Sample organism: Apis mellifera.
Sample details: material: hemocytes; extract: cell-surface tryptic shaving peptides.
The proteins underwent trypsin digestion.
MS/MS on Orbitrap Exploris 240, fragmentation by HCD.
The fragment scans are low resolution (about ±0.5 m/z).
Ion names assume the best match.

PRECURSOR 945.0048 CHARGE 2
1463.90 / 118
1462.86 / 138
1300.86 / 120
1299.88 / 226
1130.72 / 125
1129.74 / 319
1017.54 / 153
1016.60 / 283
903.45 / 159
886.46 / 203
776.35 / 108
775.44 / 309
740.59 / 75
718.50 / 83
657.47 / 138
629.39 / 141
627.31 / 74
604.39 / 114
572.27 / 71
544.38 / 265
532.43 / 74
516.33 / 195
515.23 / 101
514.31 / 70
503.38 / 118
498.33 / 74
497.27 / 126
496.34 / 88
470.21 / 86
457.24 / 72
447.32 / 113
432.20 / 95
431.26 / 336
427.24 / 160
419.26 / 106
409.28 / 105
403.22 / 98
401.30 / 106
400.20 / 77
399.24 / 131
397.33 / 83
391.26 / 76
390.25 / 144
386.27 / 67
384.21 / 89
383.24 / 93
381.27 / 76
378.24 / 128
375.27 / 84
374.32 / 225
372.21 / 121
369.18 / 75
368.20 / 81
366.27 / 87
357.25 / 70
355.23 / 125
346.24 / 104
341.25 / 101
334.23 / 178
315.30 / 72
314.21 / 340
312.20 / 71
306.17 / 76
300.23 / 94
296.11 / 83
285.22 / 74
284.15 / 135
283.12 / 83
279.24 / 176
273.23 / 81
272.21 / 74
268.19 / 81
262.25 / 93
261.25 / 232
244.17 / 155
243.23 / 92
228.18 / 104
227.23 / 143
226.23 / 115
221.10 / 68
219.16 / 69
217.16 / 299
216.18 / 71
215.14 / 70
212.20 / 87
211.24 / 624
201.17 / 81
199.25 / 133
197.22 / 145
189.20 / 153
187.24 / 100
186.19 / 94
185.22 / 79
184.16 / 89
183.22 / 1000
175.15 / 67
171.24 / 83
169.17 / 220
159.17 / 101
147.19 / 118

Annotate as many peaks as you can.
y1 147.19 | a2 189.20 | b2 217.16 | y2-18 243.23 | y2-17 244.17 | y2 261.25 | b3-18 296.11 | b3 314.21 | y3-18 372.21 | y3 390.25 | a4 399.24 | b4-18 409.28 | b4 427.24 | y4 503.38 | b5-18 572.27 | y5 604.39 | b6-18 629.39 | y6 718.50 | y7 775.44 | y7 iso1 776.35 | y8-17 886.46 | y8 903.45 | y9 1016.60 | y9 iso1 1017.54 | y10 1129.74 | y10 iso1 1130.72 | y12 1299.88 | y12 iso1 1300.86 | y13 1462.86 | y13 iso1 1463.90

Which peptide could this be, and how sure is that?
SEPIYGIIIQGNTIENK (prob. 0.99)

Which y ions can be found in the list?
y1, y2, y3, y4, y5, y6, y7, y8, y9, y10, y12 and y13.

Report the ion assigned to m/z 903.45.
The ion y8 accounts for m/z 903.45: the last 8 residues (QGNTIENK), charge 1+.

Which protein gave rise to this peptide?
Hemocytin isoform X1 (LOC411597, A0A7M7GRN2), residues 2043 to 2059.

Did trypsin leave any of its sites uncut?
Zero.